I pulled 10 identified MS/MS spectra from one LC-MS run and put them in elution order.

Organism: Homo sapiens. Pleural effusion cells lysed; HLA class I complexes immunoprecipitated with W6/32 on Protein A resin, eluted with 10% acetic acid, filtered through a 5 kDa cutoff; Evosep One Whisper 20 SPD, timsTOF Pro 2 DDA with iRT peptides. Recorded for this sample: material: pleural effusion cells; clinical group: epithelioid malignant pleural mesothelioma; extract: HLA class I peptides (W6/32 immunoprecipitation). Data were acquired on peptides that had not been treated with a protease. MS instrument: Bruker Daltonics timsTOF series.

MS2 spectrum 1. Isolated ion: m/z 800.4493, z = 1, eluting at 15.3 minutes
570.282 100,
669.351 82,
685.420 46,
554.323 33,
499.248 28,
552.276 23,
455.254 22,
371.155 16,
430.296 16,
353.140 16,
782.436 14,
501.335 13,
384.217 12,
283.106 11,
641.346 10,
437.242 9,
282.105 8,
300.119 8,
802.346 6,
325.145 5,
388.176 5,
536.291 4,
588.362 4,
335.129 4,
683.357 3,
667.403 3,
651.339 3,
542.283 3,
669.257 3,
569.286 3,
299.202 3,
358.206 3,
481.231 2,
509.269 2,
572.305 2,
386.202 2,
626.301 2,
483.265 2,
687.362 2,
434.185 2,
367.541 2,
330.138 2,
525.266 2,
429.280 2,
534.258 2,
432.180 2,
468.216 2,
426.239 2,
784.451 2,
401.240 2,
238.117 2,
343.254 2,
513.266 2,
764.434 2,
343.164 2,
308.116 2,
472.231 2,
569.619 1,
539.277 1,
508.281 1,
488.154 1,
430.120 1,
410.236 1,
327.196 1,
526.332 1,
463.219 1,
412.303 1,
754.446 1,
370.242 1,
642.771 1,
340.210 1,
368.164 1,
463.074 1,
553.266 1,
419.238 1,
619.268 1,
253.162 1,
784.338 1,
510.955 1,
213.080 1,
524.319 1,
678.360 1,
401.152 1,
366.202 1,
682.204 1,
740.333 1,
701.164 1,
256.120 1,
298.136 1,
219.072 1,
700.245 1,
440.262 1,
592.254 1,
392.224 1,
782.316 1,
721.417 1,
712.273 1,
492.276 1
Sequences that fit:
1) DPSAKAVL | 99%
Formula: C35H61N9O12
Matched intensity: 74%
Neutral mass: 799.442 Da
Residues whose order the peaks leave open: none
Peaks accounted for:
b2 213.08
int KAV 299.20
b3 300.12
a4 343.16
b4-H2O 353.14
int SAKA 358.21
int AKAV 370.24
b4 371.16
int PSAK 384.22
y4 430.30
int PSAKA 455.25
b5-H2O 481.23
b5 499.25
y5 501.34
a6 542.28
b6-H2O 552.28
b6-NH3 553.27
int PSAKAV 554.32
b6 570.28
y6 588.36
b7-H2O 651.34
y7-H2O 667.40
b7 669.35
y7 685.42
prec-H2O 782.44

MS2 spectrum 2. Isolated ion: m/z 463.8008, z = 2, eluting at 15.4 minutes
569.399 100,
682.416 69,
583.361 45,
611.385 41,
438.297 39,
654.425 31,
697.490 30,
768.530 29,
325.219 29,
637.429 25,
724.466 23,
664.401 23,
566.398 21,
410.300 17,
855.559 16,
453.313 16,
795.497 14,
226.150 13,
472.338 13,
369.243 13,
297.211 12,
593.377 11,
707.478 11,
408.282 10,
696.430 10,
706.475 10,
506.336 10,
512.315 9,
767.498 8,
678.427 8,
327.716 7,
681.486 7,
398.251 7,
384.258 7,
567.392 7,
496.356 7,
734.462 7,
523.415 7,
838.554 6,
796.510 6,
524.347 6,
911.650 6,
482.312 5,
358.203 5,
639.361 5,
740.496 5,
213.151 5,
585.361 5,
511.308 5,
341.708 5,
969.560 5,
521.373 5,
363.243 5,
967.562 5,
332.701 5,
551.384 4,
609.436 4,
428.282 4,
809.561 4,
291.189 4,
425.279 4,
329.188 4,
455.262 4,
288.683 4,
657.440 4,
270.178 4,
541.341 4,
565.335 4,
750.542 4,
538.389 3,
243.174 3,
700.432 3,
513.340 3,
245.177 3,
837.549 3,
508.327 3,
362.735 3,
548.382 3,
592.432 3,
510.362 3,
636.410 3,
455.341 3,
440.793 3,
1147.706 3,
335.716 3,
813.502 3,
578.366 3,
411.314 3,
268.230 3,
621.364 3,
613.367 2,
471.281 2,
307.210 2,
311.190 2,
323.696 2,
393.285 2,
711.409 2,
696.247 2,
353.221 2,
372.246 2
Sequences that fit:
1) ASAKPKVLL | 99%
Formula: C43H79N11O11
Matched intensity: 52%
Neutral mass: 925.587 Da
Residues whose order the peaks leave open: none
Peaks accounted for:
y2 245.18
int PKV 325.22
b7-H2O²⁺ 332.70
b7²⁺ 341.71
b4 358.20
b8²⁺ 398.25
int AKPK 425.28
y8²⁺ 428.28
int PKVL 438.30
int KPKV 453.31
b5 455.26
y4 472.34
b6-H2O 565.34
y5 569.40
b6 583.36
a7 654.43
b7-H2O 664.40
b7 682.42
y6 697.49
a8 767.50
y7 768.53
b8 795.50
b8 iso1 796.51
y8-H2O 837.55
y8-NH3 838.55
y8 855.56

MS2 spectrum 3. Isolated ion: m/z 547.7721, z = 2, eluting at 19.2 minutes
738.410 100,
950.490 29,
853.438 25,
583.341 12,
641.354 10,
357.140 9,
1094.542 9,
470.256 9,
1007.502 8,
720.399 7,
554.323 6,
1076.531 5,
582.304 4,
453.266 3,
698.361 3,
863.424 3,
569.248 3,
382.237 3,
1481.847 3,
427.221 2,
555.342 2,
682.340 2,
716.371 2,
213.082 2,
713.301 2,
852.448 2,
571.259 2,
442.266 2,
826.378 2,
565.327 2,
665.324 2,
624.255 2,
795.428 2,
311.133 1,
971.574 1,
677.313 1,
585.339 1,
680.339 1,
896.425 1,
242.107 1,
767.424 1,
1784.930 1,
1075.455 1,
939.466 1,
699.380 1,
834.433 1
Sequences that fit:
1) SGPDPSTAILH | 99%
Formula: C47H75N13O17
Matched intensity: 83%
Neutral mass: 1093.530 Da
Residues whose order the peaks leave open: none
Peaks accounted for:
int PD 213.08
b3 242.11
b4 357.14
y3 382.24
y8²⁺ 427.22
y4 453.27
int PSTAI 470.26
y5 554.32
int PDPSTA 569.25
int PSTAIL 583.34
b7-H2O 624.26
y6 641.35
b8 713.30
y7-H2O 720.40
y7 738.41
b9 826.38
y8 853.44
b10 939.47
y9 950.49
y10 1007.50
prec 1094.54

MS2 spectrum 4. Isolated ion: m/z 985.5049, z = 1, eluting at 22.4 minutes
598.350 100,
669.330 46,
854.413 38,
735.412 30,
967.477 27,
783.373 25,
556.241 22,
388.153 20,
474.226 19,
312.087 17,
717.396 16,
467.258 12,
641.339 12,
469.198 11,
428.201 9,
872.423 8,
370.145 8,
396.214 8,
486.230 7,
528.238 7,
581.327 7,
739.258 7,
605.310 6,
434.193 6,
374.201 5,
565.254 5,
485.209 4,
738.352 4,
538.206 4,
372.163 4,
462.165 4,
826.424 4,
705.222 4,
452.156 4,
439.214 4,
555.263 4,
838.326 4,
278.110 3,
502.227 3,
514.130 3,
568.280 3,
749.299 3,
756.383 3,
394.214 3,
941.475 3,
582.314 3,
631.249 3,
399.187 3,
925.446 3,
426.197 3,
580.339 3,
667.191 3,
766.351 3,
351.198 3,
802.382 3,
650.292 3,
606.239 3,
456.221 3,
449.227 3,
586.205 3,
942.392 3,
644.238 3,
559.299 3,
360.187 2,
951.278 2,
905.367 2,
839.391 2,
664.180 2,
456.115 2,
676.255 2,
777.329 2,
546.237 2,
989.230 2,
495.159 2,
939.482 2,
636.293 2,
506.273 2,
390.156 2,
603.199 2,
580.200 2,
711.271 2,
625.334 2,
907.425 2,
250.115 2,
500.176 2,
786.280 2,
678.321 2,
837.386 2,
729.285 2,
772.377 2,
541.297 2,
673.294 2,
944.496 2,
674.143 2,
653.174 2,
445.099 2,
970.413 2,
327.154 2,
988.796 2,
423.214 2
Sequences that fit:
1) SYHPALNAI | 99%
Formula: C45H68N12O13
Matched intensity: 54%
Neutral mass: 984.498 Da
Residues whose order the peaks leave open: S1-Y2
Peaks accounted for:
b3 388.15
int PALN 396.21
int PALNA 467.26
b4 485.21
b5 556.24
y6-NH3 581.33
y6 598.35
a6 641.34
b6 669.33
y7 735.41
b7-NH3 766.35
b7 783.37
a8 826.42
b8-NH3 837.39
b8 854.41
prec-H2O 967.48

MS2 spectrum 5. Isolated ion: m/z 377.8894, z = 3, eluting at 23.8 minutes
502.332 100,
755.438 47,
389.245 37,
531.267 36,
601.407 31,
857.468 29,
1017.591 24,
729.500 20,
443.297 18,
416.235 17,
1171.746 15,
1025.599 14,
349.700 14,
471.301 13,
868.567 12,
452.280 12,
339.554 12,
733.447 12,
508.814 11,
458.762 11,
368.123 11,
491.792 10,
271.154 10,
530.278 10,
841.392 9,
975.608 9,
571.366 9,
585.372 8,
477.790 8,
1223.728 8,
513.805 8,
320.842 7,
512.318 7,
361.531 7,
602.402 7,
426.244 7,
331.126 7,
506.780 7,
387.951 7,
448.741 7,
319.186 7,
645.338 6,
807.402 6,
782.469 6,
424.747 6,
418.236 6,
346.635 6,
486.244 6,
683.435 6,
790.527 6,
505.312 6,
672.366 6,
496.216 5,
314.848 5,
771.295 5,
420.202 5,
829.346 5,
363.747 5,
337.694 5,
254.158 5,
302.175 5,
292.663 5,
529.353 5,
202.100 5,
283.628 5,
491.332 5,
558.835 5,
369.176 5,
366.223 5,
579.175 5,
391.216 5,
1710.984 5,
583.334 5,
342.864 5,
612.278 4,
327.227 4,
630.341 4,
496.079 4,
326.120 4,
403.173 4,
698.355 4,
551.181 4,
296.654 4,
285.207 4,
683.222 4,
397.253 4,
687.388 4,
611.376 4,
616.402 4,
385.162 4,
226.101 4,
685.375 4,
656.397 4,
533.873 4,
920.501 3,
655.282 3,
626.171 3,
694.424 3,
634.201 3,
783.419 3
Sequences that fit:
1) DMRKVLRTL | 99%
Formula: C48H90N16O13S
Matched intensity: 35%
Neutral mass: 1130.646 Da
Residues whose order the peaks leave open: R7-L9
Peaks accounted for:
y8³⁺ 339.55
b3-H2O 385.16
y3 389.25
b3 403.17
int MRK 416.24
y7²⁺ 443.30
b8-H2O²⁺ 491.79
y4 502.33
y8²⁺ 508.81
b4 531.27
y5 601.41
y5 iso1 602.40
b5 630.34
y6 729.50
y7-NH3 868.57

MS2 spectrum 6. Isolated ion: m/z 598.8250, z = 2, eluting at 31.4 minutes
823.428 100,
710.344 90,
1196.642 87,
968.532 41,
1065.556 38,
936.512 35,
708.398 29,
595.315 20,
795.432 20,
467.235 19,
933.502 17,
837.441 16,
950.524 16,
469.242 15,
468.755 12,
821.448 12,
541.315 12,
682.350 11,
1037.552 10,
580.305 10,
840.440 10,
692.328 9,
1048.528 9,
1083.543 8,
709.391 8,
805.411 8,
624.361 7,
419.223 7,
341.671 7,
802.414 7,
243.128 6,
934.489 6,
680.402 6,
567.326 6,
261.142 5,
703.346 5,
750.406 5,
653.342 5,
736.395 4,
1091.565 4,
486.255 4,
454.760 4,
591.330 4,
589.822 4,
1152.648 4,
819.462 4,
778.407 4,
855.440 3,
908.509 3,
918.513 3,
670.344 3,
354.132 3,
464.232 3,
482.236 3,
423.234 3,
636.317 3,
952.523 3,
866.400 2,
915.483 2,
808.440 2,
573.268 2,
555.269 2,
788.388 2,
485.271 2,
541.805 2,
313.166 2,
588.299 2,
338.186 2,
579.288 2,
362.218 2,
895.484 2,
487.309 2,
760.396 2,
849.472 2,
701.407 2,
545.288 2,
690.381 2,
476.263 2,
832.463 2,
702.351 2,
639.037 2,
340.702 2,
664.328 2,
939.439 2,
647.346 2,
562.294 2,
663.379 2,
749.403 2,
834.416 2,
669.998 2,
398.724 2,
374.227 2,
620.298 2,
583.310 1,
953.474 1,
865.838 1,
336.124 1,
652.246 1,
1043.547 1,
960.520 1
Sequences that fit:
1) DIKESHLIEL | 99%
Formula: C53H89N13O18
Matched intensity: 63%
Neutral mass: 1195.635 Da
Residues whose order the peaks leave open: none
Peaks accounted for:
y2-H2O 243.13
y2 261.14
int SHL 338.19
y3 374.23
b8²⁺ 468.76
y8-NH3²⁺ 476.26
int KESH 482.24
b4 486.26
y4 487.31
y9²⁺ 541.32
b5-H2O 555.27
prec-H2O²⁺ 589.82
y5 624.36
a6 682.35
b6-H2O 692.33
b6 710.34
a7 795.43
b7-H2O 805.41
b7 823.43
y7 840.44
a8 908.51
b8-H2O 918.51
b8 936.51
y8-H2O 950.52
y8 968.53
a9 1037.55
b9-NH3 1048.53
b9 1065.56
prec 1196.64

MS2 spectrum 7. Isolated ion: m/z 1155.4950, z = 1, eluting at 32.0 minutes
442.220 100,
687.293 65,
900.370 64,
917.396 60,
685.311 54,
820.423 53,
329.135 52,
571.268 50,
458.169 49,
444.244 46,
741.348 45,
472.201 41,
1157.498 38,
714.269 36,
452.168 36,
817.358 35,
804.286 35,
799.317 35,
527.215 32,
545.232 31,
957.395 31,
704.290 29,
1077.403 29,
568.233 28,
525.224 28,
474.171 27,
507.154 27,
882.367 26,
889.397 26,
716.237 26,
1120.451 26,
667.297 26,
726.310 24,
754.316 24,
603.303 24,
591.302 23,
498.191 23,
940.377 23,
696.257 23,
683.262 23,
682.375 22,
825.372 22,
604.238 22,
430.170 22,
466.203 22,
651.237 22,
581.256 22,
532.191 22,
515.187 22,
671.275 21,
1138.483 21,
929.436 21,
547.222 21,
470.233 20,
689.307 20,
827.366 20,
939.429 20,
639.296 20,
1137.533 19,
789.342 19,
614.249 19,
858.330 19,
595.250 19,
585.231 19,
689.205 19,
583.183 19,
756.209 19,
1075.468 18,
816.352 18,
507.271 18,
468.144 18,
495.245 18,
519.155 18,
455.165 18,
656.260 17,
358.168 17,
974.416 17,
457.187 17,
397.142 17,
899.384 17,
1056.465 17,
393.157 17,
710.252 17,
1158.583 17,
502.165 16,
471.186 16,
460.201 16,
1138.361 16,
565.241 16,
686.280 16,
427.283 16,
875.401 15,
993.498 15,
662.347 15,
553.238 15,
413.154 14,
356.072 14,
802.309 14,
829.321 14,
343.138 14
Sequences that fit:
1) NVDIQDMTGY | 99%
Formula: C48H74N12O19S
Matched intensity: 24%
Neutral mass: 1154.488 Da
Residues whose order the peaks leave open: N1-D3, Q5-D6
Peaks accounted for:
b4 442.22
y4 471.19
int DIQD 472.20
b6-H2O 667.30
b6 685.31
y6-H2O 696.26
y6 714.27
b7-NH3 799.32
b7 816.35
y7 827.37
a8 889.40
b8-H2O 899.38
b8-NH3 900.37
b8 917.40
b9-NH3 957.40
b9 974.42
prec-NH3 1138.48

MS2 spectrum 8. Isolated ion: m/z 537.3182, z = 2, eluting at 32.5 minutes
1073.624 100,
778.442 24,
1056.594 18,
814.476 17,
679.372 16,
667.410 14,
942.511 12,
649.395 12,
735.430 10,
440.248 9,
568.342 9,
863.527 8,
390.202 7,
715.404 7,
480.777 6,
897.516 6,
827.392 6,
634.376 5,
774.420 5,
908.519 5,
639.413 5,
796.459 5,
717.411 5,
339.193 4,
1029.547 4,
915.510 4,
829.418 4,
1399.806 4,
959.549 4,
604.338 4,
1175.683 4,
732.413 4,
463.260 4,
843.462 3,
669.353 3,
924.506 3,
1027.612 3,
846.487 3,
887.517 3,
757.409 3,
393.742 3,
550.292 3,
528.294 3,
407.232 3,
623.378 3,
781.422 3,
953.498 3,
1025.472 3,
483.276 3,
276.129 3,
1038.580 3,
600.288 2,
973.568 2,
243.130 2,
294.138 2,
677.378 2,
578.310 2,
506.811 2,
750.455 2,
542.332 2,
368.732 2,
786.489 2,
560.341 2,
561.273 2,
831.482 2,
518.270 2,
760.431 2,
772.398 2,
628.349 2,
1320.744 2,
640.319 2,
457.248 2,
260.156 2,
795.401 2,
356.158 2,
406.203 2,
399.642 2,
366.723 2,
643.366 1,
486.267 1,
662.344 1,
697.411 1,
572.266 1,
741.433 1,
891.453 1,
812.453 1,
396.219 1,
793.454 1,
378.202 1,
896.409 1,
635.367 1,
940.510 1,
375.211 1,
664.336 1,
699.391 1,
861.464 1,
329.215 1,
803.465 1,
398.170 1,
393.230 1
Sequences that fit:
1) (-17.03)-QVKTKVFQL | 99%
Formula: C51H84N12O13
Matched intensity: 50%
Neutral mass: 1072.622 Da
Residues whose order the peaks leave open: Q1-V2
Peaks accounted for:
y2-NH3 243.13
y2 260.16
int VKT 329.22
b3 339.19
y3-NH3 390.20
y3 407.23
b4 440.25
b8-NH3²⁺ 463.26
b5 568.34
y5 634.38
a6 639.41
b6-H2O 649.40
b6 667.41
y6-H2O 717.41
y6 735.43
a7 786.49
b7-H2O 796.46
b7 814.48
y7-NH3 846.49
y7 863.53
b8-H2O 924.51
b8 942.51
prec 1073.62

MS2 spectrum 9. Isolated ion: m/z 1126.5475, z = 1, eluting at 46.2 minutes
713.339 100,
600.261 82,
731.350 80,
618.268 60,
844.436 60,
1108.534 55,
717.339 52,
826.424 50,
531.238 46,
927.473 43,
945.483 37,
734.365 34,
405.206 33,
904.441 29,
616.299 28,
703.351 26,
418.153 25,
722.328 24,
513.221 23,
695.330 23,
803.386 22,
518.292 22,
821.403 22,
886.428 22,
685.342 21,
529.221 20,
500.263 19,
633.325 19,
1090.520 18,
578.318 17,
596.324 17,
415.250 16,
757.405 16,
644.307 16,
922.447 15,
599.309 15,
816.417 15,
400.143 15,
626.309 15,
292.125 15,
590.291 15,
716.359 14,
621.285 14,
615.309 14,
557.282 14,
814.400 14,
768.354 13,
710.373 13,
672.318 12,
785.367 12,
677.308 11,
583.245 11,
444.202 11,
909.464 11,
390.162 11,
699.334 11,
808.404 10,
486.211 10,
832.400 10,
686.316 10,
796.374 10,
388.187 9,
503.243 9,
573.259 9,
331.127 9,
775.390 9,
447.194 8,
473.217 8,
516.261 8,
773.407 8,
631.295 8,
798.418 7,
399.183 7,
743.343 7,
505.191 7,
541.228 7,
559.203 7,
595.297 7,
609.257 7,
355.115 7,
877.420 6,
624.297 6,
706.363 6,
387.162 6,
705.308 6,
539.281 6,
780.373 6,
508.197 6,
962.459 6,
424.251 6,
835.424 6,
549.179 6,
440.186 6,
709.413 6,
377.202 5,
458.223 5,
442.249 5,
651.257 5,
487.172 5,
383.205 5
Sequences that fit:
1) QYLLDTSTW | 90%
Formula: C52H75N11O17
Matched intensity: 24%
Neutral mass: 1125.540 Da
Residues whose order the peaks leave open: Q1-Y2
Peaks accounted for:
b2 292.13
a3 377.20
b3 405.21
b4 518.29
y5 609.26
b5-H2O 615.31
b5-NH3 616.30
b5 633.33
a6 706.36
b6-H2O 716.36
b6-NH3 717.34
y6 722.33
b6 734.37
b7-H2O 803.39
b7 821.40
y7 835.42
b8-H2O 904.44
b8 922.45
prec-H2O 1108.53
Another precursor seems to contribute: SSDGAISLLTY, 1+, precursor 1126.56. Ions: b5 418.15, b6 531.24, y5 596.32, b7 618.27, y6 709.41, b8 731.35, b9 844.44, b10 945.48

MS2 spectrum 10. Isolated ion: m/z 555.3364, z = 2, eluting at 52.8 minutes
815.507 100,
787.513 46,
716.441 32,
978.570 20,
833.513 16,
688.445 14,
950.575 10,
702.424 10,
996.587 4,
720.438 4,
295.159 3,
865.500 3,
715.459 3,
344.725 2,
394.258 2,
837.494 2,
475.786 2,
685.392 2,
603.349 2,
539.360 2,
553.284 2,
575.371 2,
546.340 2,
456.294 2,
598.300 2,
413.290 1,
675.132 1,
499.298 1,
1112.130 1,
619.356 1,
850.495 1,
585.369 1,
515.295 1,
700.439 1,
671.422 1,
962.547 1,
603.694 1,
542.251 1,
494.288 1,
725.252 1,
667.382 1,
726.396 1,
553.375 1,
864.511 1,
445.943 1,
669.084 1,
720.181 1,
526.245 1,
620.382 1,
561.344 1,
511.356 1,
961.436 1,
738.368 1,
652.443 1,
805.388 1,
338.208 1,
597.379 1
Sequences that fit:
1) LYLRGLVYL | 99%
Formula: C55H88N12O12
Matched intensity: 79%
Neutral mass: 1108.658 Da
Residues whose order the peaks leave open: none
Peaks accounted for:
y2 295.16
b4 546.34
a5 575.37
b5-H2O 585.37
b5 603.35
a6 688.45
b6 716.44
y6 720.44
a7 787.51
b7 815.51
y7 833.51
a8 950.58
b8 978.57
y8 996.59